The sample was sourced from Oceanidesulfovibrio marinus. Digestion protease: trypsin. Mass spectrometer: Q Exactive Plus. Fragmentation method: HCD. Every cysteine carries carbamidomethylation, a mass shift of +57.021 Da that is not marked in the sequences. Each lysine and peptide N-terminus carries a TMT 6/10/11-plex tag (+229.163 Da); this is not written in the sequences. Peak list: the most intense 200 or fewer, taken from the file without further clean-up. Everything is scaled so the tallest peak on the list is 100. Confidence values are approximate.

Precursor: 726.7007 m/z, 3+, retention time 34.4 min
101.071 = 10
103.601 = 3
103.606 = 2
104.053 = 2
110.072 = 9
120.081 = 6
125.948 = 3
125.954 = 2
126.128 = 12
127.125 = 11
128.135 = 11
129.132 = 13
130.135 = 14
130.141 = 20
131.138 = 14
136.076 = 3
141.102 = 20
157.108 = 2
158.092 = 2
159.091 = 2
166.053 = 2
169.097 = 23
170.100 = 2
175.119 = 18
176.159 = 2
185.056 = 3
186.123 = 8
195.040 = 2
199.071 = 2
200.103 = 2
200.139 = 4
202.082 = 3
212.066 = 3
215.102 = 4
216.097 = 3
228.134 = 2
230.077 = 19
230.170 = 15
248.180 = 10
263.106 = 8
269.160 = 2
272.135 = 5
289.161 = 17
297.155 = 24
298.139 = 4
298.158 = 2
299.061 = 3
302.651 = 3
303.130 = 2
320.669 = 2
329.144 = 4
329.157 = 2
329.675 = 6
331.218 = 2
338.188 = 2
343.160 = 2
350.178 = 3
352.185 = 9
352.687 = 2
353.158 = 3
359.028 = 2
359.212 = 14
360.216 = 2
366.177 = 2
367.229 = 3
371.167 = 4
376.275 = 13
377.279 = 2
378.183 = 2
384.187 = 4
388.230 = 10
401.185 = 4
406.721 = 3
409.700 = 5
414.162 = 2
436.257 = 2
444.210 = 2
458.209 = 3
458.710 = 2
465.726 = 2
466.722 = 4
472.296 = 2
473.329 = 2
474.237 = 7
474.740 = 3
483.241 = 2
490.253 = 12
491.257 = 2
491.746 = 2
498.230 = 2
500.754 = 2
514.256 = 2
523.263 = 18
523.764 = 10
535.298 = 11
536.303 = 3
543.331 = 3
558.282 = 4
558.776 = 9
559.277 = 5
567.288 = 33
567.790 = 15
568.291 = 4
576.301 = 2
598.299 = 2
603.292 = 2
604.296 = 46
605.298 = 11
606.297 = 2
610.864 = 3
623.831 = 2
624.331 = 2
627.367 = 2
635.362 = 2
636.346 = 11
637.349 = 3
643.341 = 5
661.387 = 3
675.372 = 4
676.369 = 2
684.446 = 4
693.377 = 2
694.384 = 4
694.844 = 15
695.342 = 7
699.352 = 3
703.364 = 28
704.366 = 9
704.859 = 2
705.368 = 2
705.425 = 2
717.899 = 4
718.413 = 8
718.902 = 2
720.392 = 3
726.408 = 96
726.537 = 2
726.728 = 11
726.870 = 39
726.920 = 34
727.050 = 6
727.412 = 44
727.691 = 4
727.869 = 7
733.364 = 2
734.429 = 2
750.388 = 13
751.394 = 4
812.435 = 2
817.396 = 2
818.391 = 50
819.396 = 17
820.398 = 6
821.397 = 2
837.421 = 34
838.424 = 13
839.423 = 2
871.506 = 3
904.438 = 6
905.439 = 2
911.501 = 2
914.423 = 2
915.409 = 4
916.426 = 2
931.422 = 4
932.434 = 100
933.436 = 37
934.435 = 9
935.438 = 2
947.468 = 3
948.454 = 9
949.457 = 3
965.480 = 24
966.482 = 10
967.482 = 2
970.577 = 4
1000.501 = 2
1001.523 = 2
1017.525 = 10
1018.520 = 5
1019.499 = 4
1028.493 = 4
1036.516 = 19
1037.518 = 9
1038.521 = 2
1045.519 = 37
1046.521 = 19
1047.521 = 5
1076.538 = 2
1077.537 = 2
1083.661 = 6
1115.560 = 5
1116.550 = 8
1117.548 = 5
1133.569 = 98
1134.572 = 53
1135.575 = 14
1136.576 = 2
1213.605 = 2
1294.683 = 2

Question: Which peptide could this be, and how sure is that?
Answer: EMNVDNLPAQSNTFVNR
How sure: high, 99%

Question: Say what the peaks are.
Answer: 101.07: imm(Q); 104.05: imm(M); 120.08: imm(F); 126.13: tag reporter; 127.13: tag reporter; 128.14: tag reporter; 129.13: tag reporter; 130.14: tag reporter; 130.14: tag reporter; 131.14: tag reporter; 141.10: int PA-CO; 157.11: y1-H2O; 158.09: y1-NH3; 169.10: int PA; 170.10: int PA 13C; 175.12: y1; 200.10: int AQ; 200.14: int NL-CO; 202.08: int SN; 215.10: int VD; 216.10: int QS; 228.13: int NL; 230.08: int DN; 230.17: intact tag; 272.14: y2-NH3; 289.16: y2; 297.16: int PAQ; 298.16: int PAQ 13C; 303.13: int SNT; 329.14: int NVD; 331.22: a1; 343.16: int DNL; 359.21: b1; 360.22: b1 13C; 384.19: int PAQS; 388.23: y3; 474.24: y8-H2O²⁺; 474.74: y8-H2O²⁺ 13C; 483.24: y8²⁺; 490.25: b2; 491.26: b2 13C; 498.23: int PAQSN; 535.30: y4; 536.30: y4 13C; 558.28: y10-H2O²⁺; 558.78: y10-NH3²⁺; 559.28: y10-NH3²⁺ 13C; 567.29: y10²⁺; 567.79: y10²⁺ 13C; 568.29: y10²⁺ 13C2; 576.30: a3; 604.30: b3; 605.30: b3 13C; 606.30: b3 13C2; 623.83: y11²⁺; 624.33: y11²⁺ 13C; 636.35: y5; 637.35: y5 13C; 675.37: a4; 703.36: b4; 704.37: b4 13C; 705.37: b4 13C2; 733.36: y6-NH3; 750.39: y6; 751.39: y6 13C; 818.39: b5; 819.40: b5 13C; 820.40: b5 13C2; 821.40: b5 13C3; 837.42: y7; 838.42: y7 13C; 839.42: y7 13C2; 904.44: a6; 905.44: a6 13C; 914.42: b6-H2O; 915.41: b6-NH3; 932.43: b6; 933.44: b6 13C; 934.44: b6 13C2; 935.44: b6 13C3; 947.47: y8-H2O; 948.45: y8-NH3; 949.46: y8-NH3 13C; 965.48: y8; 966.48: y8 13C; 967.48: y8 13C2; 1017.53: a7; 1018.52: a7 13C; 1019.50: y9-NH3; 1028.49: b7-NH3; 1036.52: y9; 1037.52: y9 13C; 1038.52: y9 13C2; 1045.52: b7; 1046.52: b7 13C; 1047.52: b7 13C2; 1115.56: y10-H2O; 1116.55: y10-NH3; 1117.55: y10-NH3 13C; 1133.57: y10; 1134.57: y10 13C; 1135.58: y10 13C2; 1136.58: y10 13C3; 1213.61: b9

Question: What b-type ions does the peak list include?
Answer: b1, b2, b3, b4, b5, b6, b7 and b9.

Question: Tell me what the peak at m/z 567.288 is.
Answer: At m/z 567.288 the ion is y10²⁺, which denotes the last 10 residues (PAQSNTFVNR), charge 2+.

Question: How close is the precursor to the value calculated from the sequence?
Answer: m/z (calc) = 726.6985; error = +3.0 ppm.